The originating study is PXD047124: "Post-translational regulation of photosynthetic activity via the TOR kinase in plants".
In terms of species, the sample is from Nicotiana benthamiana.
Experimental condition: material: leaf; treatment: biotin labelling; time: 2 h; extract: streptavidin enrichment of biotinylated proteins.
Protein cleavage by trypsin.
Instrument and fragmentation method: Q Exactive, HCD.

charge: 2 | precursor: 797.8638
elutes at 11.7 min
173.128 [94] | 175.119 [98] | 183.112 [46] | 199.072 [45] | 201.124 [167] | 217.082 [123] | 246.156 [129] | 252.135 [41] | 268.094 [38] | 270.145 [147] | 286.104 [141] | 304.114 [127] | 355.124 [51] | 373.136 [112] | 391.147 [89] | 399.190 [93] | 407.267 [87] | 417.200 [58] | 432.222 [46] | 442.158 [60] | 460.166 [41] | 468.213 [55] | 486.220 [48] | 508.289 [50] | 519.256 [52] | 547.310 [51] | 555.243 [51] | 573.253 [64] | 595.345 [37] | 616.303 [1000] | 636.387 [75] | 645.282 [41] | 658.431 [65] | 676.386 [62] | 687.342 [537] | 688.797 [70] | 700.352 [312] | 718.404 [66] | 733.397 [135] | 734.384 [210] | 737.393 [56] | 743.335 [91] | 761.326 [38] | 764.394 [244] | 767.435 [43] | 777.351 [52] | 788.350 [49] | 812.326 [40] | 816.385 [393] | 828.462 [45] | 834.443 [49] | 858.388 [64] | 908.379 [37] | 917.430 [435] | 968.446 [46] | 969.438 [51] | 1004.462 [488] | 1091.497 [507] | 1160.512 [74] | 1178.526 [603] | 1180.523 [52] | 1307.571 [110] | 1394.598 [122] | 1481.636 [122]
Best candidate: ISSESSSTEAPSGEAR (almost certain)
Precursor error: +0.8 ppm; Intensity explained: 71%; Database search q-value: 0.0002; Protein: Ankyrin repeat domain containing protein 2 (ANKr_2, A0A0A7EAV4); Position in protein: 24-39; Stretches of unproven order: G13-E14
Fragment matches: [(175.119, "y(1)"), (246.156, "y(2)"), (432.222, "y(4)"), (519.256, "y(5)"), (616.303, "y(6)"), (687.342, "y(7)"), (816.385, "y(8)"), (917.430, "y(9)"), (1004.462, "y(10)"), (1091.497, "y(11)"), (1178.526, "y(12)"), (1307.571, "y(13)"), (1394.598, "y(14)"), (1481.636, "y(15)"), (201.124, "b(2)"), (417.200, "b(4)"), (908.379, "b(9)"), (1160.512, "y(12)-18"), (645.282, "y(13)-18^2"), (688.797, "y(14)-18^2"), (183.112, "b(2)-18"), (270.145, "b(3)-18"), (399.190, "b(4)-18"), (486.220, "b(5)-18"), (573.253, "b(6)-18"), (761.326, "b(8)-18"), (173.128, "a(2)"), (199.072, "internal SE-18"), (217.082, "internal SE"), (286.104, "internal SSE-18"), (304.114, "internal SSE"), (391.147, "internal SSES")]